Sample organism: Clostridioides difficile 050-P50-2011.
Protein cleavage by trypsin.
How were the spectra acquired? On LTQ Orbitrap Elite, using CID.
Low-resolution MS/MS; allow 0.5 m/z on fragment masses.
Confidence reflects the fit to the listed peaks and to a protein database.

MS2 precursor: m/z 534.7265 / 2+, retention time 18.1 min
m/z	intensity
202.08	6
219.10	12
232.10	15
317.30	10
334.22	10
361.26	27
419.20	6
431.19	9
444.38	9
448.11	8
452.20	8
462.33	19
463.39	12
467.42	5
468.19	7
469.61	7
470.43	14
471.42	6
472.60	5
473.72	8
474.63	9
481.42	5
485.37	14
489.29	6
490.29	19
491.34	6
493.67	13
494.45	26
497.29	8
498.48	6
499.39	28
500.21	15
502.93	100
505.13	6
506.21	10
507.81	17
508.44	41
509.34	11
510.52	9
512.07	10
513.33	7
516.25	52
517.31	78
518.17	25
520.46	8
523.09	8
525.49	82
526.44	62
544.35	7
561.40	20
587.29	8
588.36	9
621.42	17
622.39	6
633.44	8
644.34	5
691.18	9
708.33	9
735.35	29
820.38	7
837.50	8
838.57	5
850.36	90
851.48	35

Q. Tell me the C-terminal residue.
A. R (arginine).

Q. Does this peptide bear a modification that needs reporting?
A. Yes, list oxidation on M2 and oxidation on M6.

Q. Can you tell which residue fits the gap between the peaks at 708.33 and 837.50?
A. The gap amounts to 129.17; the matching residue is glutamate (E) at residue mass 129.04.

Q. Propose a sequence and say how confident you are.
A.
1) AM[+15.9949]DNLM[+15.9949]EGR [high, 99%]

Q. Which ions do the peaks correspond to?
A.
232.10 y(2)
361.26 y(3)
508.44 y(4)
621.42 y(5)
735.35 y(6)
850.36 y(7)
499.39 y(8)^2
219.10 b(2)
334.22 b(3)
448.11 b(4)
561.40 b(5)
708.33 b(6)
837.50 b(7)
431.19 b(4)-NH3
544.35 b(5)-NH3
691.18 b(6)-NH3
820.38 b(7)-NH3
490.29 y(4)-H2O or y(8)-H2O^2
525.49 precursor-H2O^2
509.34 y(4) isotope
622.39 y(5) isotope
851.48 y(7) isotope

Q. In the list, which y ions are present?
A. y2, y3, y4, y5, y6, y7 and y8.

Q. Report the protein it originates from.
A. ABC transporter multidrug-family ATP-binding/permease (SAMEA1402366_01021, A0AB74R0Y3), residues 546 to 554 (not unique: other genes encoding it, 3).

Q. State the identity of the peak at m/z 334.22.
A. mz=334.22; ion=b(3); description=the first 3 residues (AMD), charge 1+